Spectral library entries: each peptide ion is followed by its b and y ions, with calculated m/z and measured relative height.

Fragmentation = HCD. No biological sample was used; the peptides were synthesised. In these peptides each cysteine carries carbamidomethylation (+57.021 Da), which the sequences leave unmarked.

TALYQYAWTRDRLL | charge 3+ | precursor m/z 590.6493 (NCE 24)
173.092 440 b2
286.176 170 b3
401.287 20 y3
449.239 20 b4
480.275 30 y7²⁺
515.793 50 y8²⁺
597.325 220 y9²⁺
661.354 500 y10²⁺
742.886 989 y11²⁺
799.428 999 y12²⁺
834.946 110 y13²⁺

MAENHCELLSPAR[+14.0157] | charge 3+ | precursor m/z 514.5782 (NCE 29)
179.116 110 y3²⁺
189.135 180 y1
203.085 120 b2
222.632 60 y4²⁺
357.224 470 y3
436.655 140 b7²⁺
444.257 919 y4
493.197 90 b8²⁺
548.782 150 y9²⁺
557.341 589 y5
593.255 30 b10²⁺
605.803 180 y10²⁺
670.325 260 y11²⁺
705.843 999 y12²⁺
799.467 140 y7
872.303 320 b7
959.498 160 y8
985.387 350 b8
1098.471 80 b9

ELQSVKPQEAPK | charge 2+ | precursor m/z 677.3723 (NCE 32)
147.113 110 y1
243.134 100 b2
244.166 999 y2
315.203 230 y3
343.198 10 b6²⁺
371.193 130 b3
399.229 30 y7²⁺
444.245 50 y4
458.225 90 b4
492.280 80 y9²⁺
520.275 20 b9²⁺
556.309 280 y10²⁺
557.293 40 b5
572.304 30 y5
612.851 140 y11²⁺
669.357 849 y6
797.452 440 y7
896.520 150 y8
910.499 20 b8
983.552 410 y9
1039.542 40 b9
1110.579 130 b10
1111.611 150 y10